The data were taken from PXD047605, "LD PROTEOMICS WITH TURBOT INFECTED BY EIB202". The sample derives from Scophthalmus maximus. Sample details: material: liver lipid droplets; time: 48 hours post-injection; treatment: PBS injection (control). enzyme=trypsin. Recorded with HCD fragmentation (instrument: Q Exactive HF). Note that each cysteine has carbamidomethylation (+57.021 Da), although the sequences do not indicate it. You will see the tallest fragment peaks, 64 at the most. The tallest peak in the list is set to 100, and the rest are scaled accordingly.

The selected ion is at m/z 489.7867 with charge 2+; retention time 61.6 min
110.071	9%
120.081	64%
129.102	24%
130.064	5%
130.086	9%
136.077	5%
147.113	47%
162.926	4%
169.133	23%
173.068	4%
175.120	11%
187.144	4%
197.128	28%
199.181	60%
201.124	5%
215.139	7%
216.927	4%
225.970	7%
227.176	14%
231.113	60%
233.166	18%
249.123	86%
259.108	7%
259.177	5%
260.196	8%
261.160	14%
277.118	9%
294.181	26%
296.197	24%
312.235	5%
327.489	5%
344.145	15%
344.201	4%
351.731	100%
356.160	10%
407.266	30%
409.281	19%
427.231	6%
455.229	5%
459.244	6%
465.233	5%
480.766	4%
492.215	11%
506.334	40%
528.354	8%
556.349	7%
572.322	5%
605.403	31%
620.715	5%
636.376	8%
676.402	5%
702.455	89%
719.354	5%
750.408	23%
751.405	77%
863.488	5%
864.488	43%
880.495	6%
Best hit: EFPVVLFK
Confidence: 99%
Modified residues: none | Monoisotopic mass: 977.5586 Da | Precursor mass error: +0.2 ppm | Matched intensity: 61% | Precursor neutral mass: 977.559 Da | Order not shown by the fragments: E1-F2
Fragment annotation: 351.73 -> y6²⁺; 702.46 -> y6; 249.12 -> a2; 120.08 -> imm(F); 147.11 -> y1; 506.33 -> y4; 605.40 -> y5; 407.27 -> y3; 197.13 -> internal-PV; 294.18 -> y2; 296.20 -> internal-PVV; 129.10 -> y1-H2O; 169.13 -> internal-PV-CO; 409.28 -> internal-PVVL; 233.17 -> internal-LF-CO; 261.16 -> internal-LF; 356.16 -> b3-H2O; 130.09 -> y1-NH3; 277.12 -> b2; 556.35 -> internal-PVVLF; 259.11 -> b2-H2O; 455.23 -> b4-H2O